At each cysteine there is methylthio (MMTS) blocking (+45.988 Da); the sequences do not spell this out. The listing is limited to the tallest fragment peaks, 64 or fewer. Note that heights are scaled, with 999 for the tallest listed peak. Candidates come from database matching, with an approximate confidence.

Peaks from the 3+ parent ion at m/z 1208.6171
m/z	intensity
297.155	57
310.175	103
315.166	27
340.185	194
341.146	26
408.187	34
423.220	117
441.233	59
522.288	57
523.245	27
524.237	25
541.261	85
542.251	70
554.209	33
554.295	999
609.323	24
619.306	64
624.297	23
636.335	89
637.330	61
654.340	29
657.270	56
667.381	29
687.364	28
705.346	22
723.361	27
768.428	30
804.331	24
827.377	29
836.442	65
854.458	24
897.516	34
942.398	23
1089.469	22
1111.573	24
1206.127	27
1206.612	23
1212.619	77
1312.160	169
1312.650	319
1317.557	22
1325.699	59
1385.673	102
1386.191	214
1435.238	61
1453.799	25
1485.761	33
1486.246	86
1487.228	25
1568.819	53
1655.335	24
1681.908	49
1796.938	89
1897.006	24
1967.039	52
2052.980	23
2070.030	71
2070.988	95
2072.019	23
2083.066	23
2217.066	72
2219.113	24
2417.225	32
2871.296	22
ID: LSNPELTVFPDSLEDAVDIDKITSQQTIPFYK
How sure: 0.99
Chemical formula: C164H255N37O55
Calculated mass: 3622.8294 Da
Precursor error: +0.0 ppm
Intensity explained: 63%
Bonds covered: 19 of 31
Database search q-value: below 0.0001
Source protein: E3 ubiquitin-protein ligase UBR1 (UBR1, P19812)
Organism: Saccharomyces cerevisiae
Measured neutral mass: 3622.829 Da
Residues the ladder does not order: L1-N3, P4-E5, P10-D11, S12-D15, A16-V17, S24-Q26, P29-F30, Y31-K32
Peak identities: 297.155 is b3-H2O | 310.175 is y2 | 315.166 is b3 | 340.185 is int PEL | 341.146 is int NPE | 408.187 is int PFY | 441.233 is int PELT | 523.245 is b5-H2O | 524.237 is b5-NH3 | 541.261 is b5 | 554.295 is y4 | 636.335 is b6-H2O | 654.340 is b6 | 657.270 is int PDSLED | 667.381 is y5 | 687.364 is int PELTVF | 768.428 is y6 | 836.442 is b8-H2O | 854.458 is b8 | 1111.573 is y9 | 1206.127 is y21(2+) | 1206.612 is b22(2+) | 1212.619 is y10 | 1312.160 is y23(2+) | 1325.699 is y11 | 1385.673 is y24(2+) | 1435.238 is y25(2+) | 1453.799 is y12 | 1485.761 is y26(2+) | 1568.819 is y13 | 1655.335 is y29(2+) | 1681.908 is y14 | 1796.938 is y15 | 1967.039 is y17

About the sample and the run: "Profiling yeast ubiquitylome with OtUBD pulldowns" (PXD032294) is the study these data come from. organism=Saccharomyces cerevisiae. Sample conditions: material: whole cell lysate, affinity pulldown eluate; medium: YPD; time: mid-exponential phase. Digestion: trypsin. Spectra were acquired on Q Exactive.